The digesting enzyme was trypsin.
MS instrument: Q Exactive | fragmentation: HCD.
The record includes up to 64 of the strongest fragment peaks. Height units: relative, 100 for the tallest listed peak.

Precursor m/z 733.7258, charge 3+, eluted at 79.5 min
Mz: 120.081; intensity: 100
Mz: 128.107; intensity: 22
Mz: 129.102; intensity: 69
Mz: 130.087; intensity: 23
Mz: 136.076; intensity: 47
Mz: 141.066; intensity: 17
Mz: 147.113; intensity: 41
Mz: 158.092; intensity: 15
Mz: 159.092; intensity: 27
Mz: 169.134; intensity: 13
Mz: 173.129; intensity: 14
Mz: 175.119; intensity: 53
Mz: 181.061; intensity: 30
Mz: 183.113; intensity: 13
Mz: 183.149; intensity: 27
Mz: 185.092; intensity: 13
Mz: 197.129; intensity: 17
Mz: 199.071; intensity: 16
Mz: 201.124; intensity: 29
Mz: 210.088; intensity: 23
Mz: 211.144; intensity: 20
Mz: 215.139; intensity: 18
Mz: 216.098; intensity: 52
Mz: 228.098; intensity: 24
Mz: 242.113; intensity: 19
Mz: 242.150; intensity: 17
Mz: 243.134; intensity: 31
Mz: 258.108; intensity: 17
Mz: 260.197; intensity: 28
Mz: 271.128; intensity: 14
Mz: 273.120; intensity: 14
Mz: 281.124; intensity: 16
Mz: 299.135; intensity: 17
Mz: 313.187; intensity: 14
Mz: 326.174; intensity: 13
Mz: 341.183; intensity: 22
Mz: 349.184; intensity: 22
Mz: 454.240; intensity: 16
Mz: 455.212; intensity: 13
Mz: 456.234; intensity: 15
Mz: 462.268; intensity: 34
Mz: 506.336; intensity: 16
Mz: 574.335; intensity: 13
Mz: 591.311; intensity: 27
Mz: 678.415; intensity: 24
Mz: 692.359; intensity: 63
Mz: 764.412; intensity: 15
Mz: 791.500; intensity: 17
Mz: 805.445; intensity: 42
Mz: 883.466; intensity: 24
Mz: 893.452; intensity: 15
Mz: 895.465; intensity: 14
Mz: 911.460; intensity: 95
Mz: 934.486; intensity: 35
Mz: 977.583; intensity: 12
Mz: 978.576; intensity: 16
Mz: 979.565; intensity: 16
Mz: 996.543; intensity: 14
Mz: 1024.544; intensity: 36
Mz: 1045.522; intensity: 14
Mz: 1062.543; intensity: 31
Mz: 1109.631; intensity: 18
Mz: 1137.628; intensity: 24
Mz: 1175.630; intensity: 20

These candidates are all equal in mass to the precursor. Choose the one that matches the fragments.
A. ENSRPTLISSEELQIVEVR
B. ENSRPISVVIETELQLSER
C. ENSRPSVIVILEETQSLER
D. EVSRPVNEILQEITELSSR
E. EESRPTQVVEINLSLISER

D, i.e. EVSRPVNEILQEITELSSR. Matching the b and y ions to the spectrum gives 1 for A, 3 for B, 2 for C, 13 for D and 1 for E.

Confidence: 99%
Assignments: 911.460 = b8, 692.359 = y6, 175.119 = y1, 805.445 = y7, 1024.544 = b9, 934.486 = y8, 462.268 = y4, 1062.543 = y9, 201.124 = a2, 591.311 = y5, 1137.628 = b10, 883.466 = a8, 349.184 = y3, 1175.630 = y10, 1109.631 = a10, 454.240 = b4-18, 456.234 = b8^2+, 893.452 = b8-18, 764.412 = b7-18, 158.092 = y1-17, 1045.522 = y9-17, 996.543 = a9, 326.174 = b6-17^2+